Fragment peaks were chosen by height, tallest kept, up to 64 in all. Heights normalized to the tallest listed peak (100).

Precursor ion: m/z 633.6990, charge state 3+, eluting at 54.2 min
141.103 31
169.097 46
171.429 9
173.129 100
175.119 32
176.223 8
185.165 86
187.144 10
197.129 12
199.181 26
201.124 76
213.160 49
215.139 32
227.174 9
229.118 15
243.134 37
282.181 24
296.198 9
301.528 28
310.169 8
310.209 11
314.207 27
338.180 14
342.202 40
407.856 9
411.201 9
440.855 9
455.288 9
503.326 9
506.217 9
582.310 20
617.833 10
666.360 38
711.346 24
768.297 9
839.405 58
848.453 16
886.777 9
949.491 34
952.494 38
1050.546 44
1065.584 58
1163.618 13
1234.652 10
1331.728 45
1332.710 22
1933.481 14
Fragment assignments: 175.119 [y1], 503.326 [y4], 848.453 [y7], 949.491 [y8], 1050.546 [y9], 1163.618 [y10], 582.310 [y10 2+], 1234.652 [y11], 617.833 [y11 2+], 1331.728 [y12], 666.360 [y12 2+], 213.160 [b2], 342.202 [b3], 455.288 [b4], 185.165 [a2], 314.207 [a3], 282.181 [int. IPA]
Top hit: LVELIPALTTSEETVKR (0.99)
PTMs: none | Calculated monoisotopic mass: 1898.0724 Da | Precursor error: +1.4 ppm | Share of listed intensity explained: 40% | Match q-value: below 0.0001 | Measured neutral mass: 1898.075 Da | Order taken from the database: L1-V2, S11-E13, T14-K16

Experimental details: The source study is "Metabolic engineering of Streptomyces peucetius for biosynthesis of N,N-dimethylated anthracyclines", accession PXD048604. The sample comes from Streptomyces peucetius subsp. caesius. The protease here was trypsin. Mass spectrometer: Q Exactive HF. Fragmentation method: HCD.